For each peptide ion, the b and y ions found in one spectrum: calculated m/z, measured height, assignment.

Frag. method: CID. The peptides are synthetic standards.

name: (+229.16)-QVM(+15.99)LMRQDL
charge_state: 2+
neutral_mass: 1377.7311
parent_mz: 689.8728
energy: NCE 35
m_z: [624.33,358.23,502.78,457.30,848.46,566.81,1021.52,717.42,662.33,604.33,922.45,531.29,775.41,375.19,1004.56]
I: [999,130,110,100,100,90,80,70,60,50,50,40,30,20,10]
label: ["b8^2","b1","b6^2","b2","b5","b7^2","y8","b4","y5","b3","y7","y4","y6","y3","b6"]

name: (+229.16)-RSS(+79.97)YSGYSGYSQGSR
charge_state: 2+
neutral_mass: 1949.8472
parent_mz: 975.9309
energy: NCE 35
m_z: [1311.56,1148.50,1061.46,841.38,754.35,890.40,888.88,947.42,386.27,534.26,697.33,473.30,1110.48,1004.44,845.36,447.23,803.37,816.85,1417.60,1565.59,377.68,1478.56,627.77,783.30,1776.74,502.73,1632.69,319.17,531.24,574.75,739.78,1254.54,640.30,709.30,752.82,1197.51,599.26,1689.71,656.28,421.19,555.74,1504.63]
I: [999,879,779,749,649,639,559,480,400,340,340,320,310,290,260,240,210,180,180,150,140,140,130,130,130,110,100,90,80,80,80,80,70,70,70,70,60,60,30,20,20,20]
label: ["y12","y11","y10","y8","y7","b5","b14^2","b6","b1","y5","y6","b2","b7","y9","b13^2","y4","b4","b12^2","b10","y14","y7^2","y13","b9^2","y14^2","b14","y9^2","b12","y3","y10^2","y11^2","y13^2","b9","b3","b10^2","b11^2","b8","b8^2","b13","y12^2","y8^2","b7^2","b11"]

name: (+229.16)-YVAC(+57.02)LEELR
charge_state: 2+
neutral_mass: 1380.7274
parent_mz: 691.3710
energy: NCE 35
m_z: [1094.54,288.20,659.37,965.50,989.51,890.44,393.23,492.30,723.37,417.25,563.34,836.45,1207.62,819.40,546.29,273.65]
I: [999,569,559,539,440,360,340,260,240,230,210,190,160,120,50,10]
label: ["b7","y2","y5","b6","y8","y7","b1","b2","b4","y3","b3","b5","b8","y6","y4","y4^2"]

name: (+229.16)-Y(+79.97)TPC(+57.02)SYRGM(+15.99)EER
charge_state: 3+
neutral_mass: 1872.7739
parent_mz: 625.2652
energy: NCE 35
m_z: [785.82,304.16,850.34,574.25,831.33,522.23,619.27,721.30,478.72,602.25,637.26,650.77,473.20,580.24,647.78,701.30,918.36,397.18,433.20,671.30]
I: [999,579,360,160,130,110,110,80,70,50,50,50,40,40,30,20,20,10,10,10]
label: ["b10^2","y2","b11^2","b2","b4","y8^2","b7^2","b9^2","y7^2","y9^2","y5","y10^2","b1","y4","b8^2","y11^2","b5","y6^2","y3","b3"]

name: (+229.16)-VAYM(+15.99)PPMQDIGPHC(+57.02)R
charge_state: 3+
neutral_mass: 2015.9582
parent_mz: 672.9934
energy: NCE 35
m_z: [654.30,710.37,626.28,569.26,563.34,739.37,854.39,370.19,841.92,982.45,921.93,335.15,472.21,605.78,400.28,1210.55,1278.61,285.13,313.65,807.43,844.87,1035.52,329.24,809.35,1113.49,1307.60,236.61,491.73,557.25,727.82,427.70,1163.58,1391.69]
I: [999,771,402,380,250,206,163,152,109,109,87,76,76,65,54,54,54,43,43,43,43,43,33,33,33,33,22,22,22,22,11,11,11]
label: ["y11^2","b4","y5","y4","b3","y6","y7","y6^2","b13^2","y8","b14^2","y2","y3","y10^2","b2","y10","b9","y4^2","y5^2","b5","y14^2","b7","b1","y13^2","y9","y11","y3^2","y8^2","y9^2","y12^2","y7^2","b8","b10"]

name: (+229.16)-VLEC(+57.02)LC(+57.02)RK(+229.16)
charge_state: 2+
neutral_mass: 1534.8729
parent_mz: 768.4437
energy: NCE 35
m_z: [376.28,1207.65,571.37,965.52,1160.61,483.26,329.24,1094.56,442.32,731.40,844.48,1004.51,692.41,604.33,580.81,805.49,532.38,547.79]
I: [999,881,808,808,632,588,529,470,353,309,220,220,206,191,162,162,132,44]
label: ["y1","y7","b3","y5","b7","y5^2","b1","y6","b2","b4","b5","b6","y3","y7^2","b7^2","y4","y2","y6^2"]

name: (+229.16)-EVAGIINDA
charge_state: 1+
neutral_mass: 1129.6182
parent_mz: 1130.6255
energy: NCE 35
m_z: [1041.58,699.42,812.51,586.34,926.55,529.32,458.28,359.21,772.42]
I: [999,759,539,490,270,240,210,110,20]
label: ["b8","b5","b6","b4","b7","b3","b2","b1","y8"]

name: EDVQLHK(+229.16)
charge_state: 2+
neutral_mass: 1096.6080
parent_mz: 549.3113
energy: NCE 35
m_z: [513.33,427.28,376.28,626.42,722.35,377.74,472.20,585.29,484.79,245.08,754.48,344.15]
I: [999,819,539,360,170,150,120,120,90,50,50,40]
label: ["y2","y5^2","y1","y3","b6","y4^2","b4","b5","y6^2","b2","y4","b3"]

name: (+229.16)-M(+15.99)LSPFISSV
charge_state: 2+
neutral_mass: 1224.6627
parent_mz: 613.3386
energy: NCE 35
m_z: [934.53,577.32,292.15,649.36,821.44,1021.56,205.12,405.23,377.21,490.29,736.39]
I: [999,425,319,319,319,276,85,85,64,64,42]
label: ["b6","b3","y3","y6","b5","b7","y2","y4","b1","b2","y7"]

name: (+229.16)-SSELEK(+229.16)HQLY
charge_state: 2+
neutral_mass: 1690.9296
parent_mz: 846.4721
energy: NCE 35
m_z: [755.94,699.39,635.36,775.40,917.54,566.83,533.28,1132.66,1159.67,560.28,646.36,1046.58,404.23,644.86,1269.72,1375.74,317.20]
I: [999,869,420,200,170,140,110,90,80,60,50,50,30,30,30,30,10]
label: ["b9^2","b8^2","b7^2","b5","y5","b6^2","b3","b6","y7","y4","b4","y6","b2","y8^2","b7","y9","b1"]

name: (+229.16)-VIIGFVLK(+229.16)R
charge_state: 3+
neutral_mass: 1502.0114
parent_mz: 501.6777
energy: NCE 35
m_z: [664.96,587.90,612.43,759.50,329.24,442.32,531.36,175.12,858.57,555.41,474.81,948.62,372.77,532.38,323.23,446.30,645.46,971.65,1061.70,744.53,266.69,1174.79,891.60]
I: [999,889,669,659,350,350,320,310,250,220,170,100,90,80,70,70,70,70,50,40,30,30,20]
label: ["b8^2","y8^2","b4","b5","b1","b2","y7^2","y1","b6","b3","y6^2","y6","y4^2","y2","y3^2","y5^2","y3","b7","y7","y4","y2^2","y8","y5"]

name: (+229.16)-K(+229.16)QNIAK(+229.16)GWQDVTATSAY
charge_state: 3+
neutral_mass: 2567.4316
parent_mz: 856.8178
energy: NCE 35
m_z: [929.05,978.59,1064.63,1029.11,1115.15,871.54,807.51,1158.67,587.43,714.47,829.53,471.81,1194.19,415.27,507.33,715.49,1198.54,1555.80,712.35,827.38,942.61,1013.65]
I: [999,636,575,363,363,242,182,151,121,121,121,91,91,61,61,61,61,61,30,30,30,30]
label: ["b10^2","b11^2","b13^2","b12^2","b14^2","b9^2","b8^2","b15^2","b1","b7^2","b3","b4^2","b16^2","b3^2","b5^2","b2","y11","y12","y7","y8","b4","b5"]

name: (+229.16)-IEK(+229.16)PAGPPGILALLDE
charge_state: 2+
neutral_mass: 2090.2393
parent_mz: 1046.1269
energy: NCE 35
m_z: [972.60,802.00,858.54,766.48,915.09,709.94,829.55,653.40,1054.67,997.64,1262.70,1418.88,472.30,1094.61,1531.96,1151.72,1603.00,343.25,926.61,940.53,1305.79,1619.96,489.26,673.38]
I: [999,918,550,449,357,316,255,184,153,133,82,71,61,41,41,31,31,20,20,20,20,20,10,10]
label: ["b15^2","b12^2","b13^2","b11^2","b14^2","b10^2","b3","b9^2","b6","b5","y13","b10","b2","y11","b11","b7","b12","b1","b4","y9","b9","y14","y4","y6"]

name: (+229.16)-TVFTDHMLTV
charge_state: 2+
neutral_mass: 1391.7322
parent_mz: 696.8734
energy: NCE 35
m_z: [587.81,531.27,531.77,638.33,465.75,793.43,930.49,678.40,1061.53,600.32,1062.53,577.35,430.29,463.26]
I: [999,862,835,780,739,260,178,110,68,55,41,27,14,14]
label: ["b8^2","b7^2","y9^2","b9^2","b6^2","b5","b6","b4","b7","y5","y9","b3","b2","y4"]